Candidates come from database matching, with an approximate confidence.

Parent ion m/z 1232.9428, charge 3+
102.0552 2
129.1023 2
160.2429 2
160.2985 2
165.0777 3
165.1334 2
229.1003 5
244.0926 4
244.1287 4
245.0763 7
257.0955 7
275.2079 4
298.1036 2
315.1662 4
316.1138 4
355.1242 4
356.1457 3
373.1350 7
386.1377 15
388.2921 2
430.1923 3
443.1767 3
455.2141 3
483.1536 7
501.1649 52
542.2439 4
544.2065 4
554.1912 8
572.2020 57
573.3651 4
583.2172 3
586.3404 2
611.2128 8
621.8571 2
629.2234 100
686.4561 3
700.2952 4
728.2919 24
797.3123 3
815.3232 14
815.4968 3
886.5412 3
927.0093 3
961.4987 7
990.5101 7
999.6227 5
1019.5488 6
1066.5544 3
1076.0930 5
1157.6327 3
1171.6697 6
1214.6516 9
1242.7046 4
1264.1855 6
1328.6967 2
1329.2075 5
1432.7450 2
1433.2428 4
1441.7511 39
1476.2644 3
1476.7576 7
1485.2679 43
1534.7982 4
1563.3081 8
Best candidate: C[Pyro-carbamidomethyl]LEDAGVSPEEVNYINAHATSTLAGDLAEINAIKK
Reliability: likely
Measured neutral mass: 3695.807 Da
Marked peaks: 102.0552: imm. E, 129.1023: y1-H2O+, 229.1003: a2+, 244.0926: int. DAG, 244.1287: int. GVS, 245.0763: int. ED, 257.0955: b2+, 275.2079: y2+, 298.1036: int. EDA-H2O, 315.1662: int. AGVS, 316.1138: int. EDA, 356.1457: int. PEE, 373.1350: int. EDAG, 386.1377: b3+, 388.2921: y3+, 443.1767: int. SPEE, 455.2141: int. PEEV, 483.1536: b4-H2O+, 501.1649: b4+, 544.2065: a5+, 554.1912: b5-H2O+, 572.2020: b5+, 586.3404: y11++, 611.2128: b6-H2O+, 621.8571: y12++, 629.2234: b6+, 686.4561: y6+, 700.2952: a7+, 728.2919: b7+, 797.3123: b8-H2O+, 815.3232: b8+, 815.4968: y7+, 886.5412: y8+, 927.0093: y18++, 999.6227: y9+, 1019.5488: y20++, 1076.0930: y21++, 1157.6327: y22++, 1171.6697: y11+, 1214.6516: y23++, 1242.7046: y12+, 1264.1855: y24++, 1328.6967: y25++, 1329.2075: y25++ M+1, 1432.7450: y27-H2O++, 1433.2428: y27-NH3++, 1441.7511: y27++, 1476.2644: y28-H2O++, 1476.7576: y28-NH3++, 1485.2679: y28++, 1534.7982: y29++, 1563.3081: y30++

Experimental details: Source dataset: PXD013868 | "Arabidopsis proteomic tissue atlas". The analysed material came from Arabidopsis thaliana. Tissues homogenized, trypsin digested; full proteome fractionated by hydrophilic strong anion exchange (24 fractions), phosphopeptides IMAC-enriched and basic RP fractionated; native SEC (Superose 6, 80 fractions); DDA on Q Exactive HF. enzyme=trypsin. The instrument was Q Exactive HF, and the fragmentation method was HCD.